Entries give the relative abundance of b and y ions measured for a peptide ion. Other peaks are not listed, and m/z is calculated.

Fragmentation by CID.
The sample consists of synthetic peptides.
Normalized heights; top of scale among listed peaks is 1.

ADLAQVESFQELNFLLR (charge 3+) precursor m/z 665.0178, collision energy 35
(288.20, 0.31) <y2>,(300.16, 0.07) <b3>,(371.19, 0.11) <b4>,(388.24, 0.05) <y6 2+>,
(401.29, 0.23) <y3>,(452.77, 0.04) <y7 2+>,(499.25, 0.37) <b5>,(516.80, 0.15) <y8 2+>,
(548.36, 0.29) <y4>,(590.33, 0.16) <y9 2+>,(598.32, 0.73) <b6>,(633.85, 0.43) <y10 2+>,
(698.37, 1.00) <y11 2+>,(727.36, 0.28) <b7>,(747.90, 0.72) <y12 2+>,(775.48, 0.27) <y6>,
(811.93, 0.21) <y13 2+>,(814.39, 0.11) <b8>,(847.45, 0.23) <y14 2+>,(903.99, 0.09) <y15 2+>,
(904.53, 0.27) <y7>,(961.46, 0.15) <b9>,(1032.58, 0.07) <y8>,(1089.52, 0.05) <b10>,
(1218.56, 0.12) <b11>

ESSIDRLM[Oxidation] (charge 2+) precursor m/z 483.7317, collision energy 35
(166.05, 0.18) <y1>,(217.08, 0.41) <b2>,(279.14, 0.17) <y2>,(304.11, 0.11) <b3>,
(332.18, 0.02) <y5 2+>,(375.69, 0.13) <y6 2+>,(401.21, 0.01) <b7 2+>,(417.20, 0.05) <b4>,
(419.21, 0.03) <y7 2+>,(435.24, 0.14) <y3>,(532.22, 0.04) <b5>,(550.27, 0.75) <y4>,
(663.35, 0.22) <y5>,(688.33, 0.13) <b6>,(750.38, 1.00) <y6>,(801.41, 0.19) <b7>

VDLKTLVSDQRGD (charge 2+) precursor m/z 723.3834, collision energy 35
(328.19, 0.02) <b3>,(339.15, 0.02) <y6 2+>,(347.17, 0.01) <y3>,(456.28, 0.05) <b4>,
(475.23, 0.28) <y4>,(495.75, 0.01) <y9 2+>,(550.30, 0.01) <b10 2+>,(557.33, 0.08) <b5>,
(559.79, 0.13) <y10 2+>,(590.25, 0.07) <y5>,(616.34, 1.00) <y11 2+>,(628.35, 0.07) <b11 2+>,
(656.86, 0.03) <b12 2+>,(670.41, 0.08) <b6>,(673.85, 0.04) <y12 2+>,(677.28, 0.32) <y6>,
(769.48, 0.13) <b7>,(776.35, 0.27) <y7>,(856.51, 0.03) <b8>,(889.44, 0.26) <y8>,
(971.54, 0.17) <b9>,(990.49, 0.49) <y9>,(1118.58, 0.03) <y10>

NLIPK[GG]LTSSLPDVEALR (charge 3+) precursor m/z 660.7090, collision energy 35
(228.13, 0.03) <b2>,(341.22, 0.18) <b3>,(400.22, 0.08) <y7 2+>,(488.28, 0.01) <y4>,
(534.81, 0.01) <b9 2+>,(587.35, 0.01) <y5>,(591.35, 0.03) <b10 2+>,(799.43, 0.23) <y7>,
(811.44, 0.01) <b14 2+>,(820.45, 1.00) <y14 2+>,(877.00, 0.11) <y15 2+>,(1181.69, 0.02) <b10>

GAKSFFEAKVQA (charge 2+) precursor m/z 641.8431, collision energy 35
(218.11, 0.13) <y2>,(257.16, 0.12) <b3>,(317.18, 0.16) <y3>,(319.67, 0.02) <b6 2+>,
(323.18, 0.01) <y6 2+>,(344.19, 0.21) <b4>,(384.19, 0.20) <b7 2+>,(396.72, 0.03) <y7 2+>,
(445.28, 0.35) <y4>,(470.25, 0.08) <y8 2+>,(483.76, 0.03) <b9 2+>,(491.26, 0.40) <b5>,
(513.77, 0.08) <y9 2+>,(516.31, 0.57) <y5>,(533.29, 0.36) <b10 2+>,(577.81, 0.79) <y10 2+>,
(597.32, 0.88) <b11 2+>,(613.33, 1.00) <y11 2+>,(645.36, 0.02) <y6>,(767.37, 0.41) <b7>,
(792.43, 0.96) <y7>,(838.41, 0.52) <b8>,(939.49, 0.63) <y8>,(966.50, 0.53) <b9>,
(1026.53, 0.98) <y9>,(1065.57, 0.84) <b10>,(1154.62, 0.03) <y10>

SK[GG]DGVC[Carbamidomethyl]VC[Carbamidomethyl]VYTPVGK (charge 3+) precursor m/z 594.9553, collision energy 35
(200.63, 0.03) <y4 2+>,(204.13, 0.05) <y2>,(251.16, 0.01) <y5 2+>,(301.15, 0.02) <b5 2+>,
(303.20, 0.01) <y3>,(330.18, 0.08) <b2>,(332.69, 0.02) <y6 2+>,(381.17, 0.09) <b6 2+>,
(382.22, 0.09) <y7 2+>,(400.26, 0.29) <y4>,(430.70, 0.21) <b7 2+>,(445.20, 0.07) <b3>,
(462.24, 0.46) <y8 2+>,(501.30, 0.54) <y5>,(502.23, 0.29) <b4>,(510.72, 0.57) <b8 2+>,
(511.77, 0.37) <y9 2+>,(560.25, 0.79) <b9 2+>,(601.29, 0.16) <b5>,(641.32, 0.23) <y11 2+>,
(641.78, 0.26) <b10 2+>,(664.37, 1.00) <y6>,(669.83, 0.09) <y12 2+>,(692.31, 0.25) <b11 2+>,
(740.83, 0.02) <b12 2+>,(761.32, 0.30) <b6>,(763.43, 0.51) <y7>,(790.37, 0.15) <b13 2+>,
(818.88, 0.13) <b14 2+>,(848.41, 0.04) <y14 2+>,(860.39, 0.20) <b7>,(923.47, 0.36) <y8>,
(1020.42, 0.06) <b8>,(1022.53, 0.06) <y9>,(1119.49, 0.04) <b9>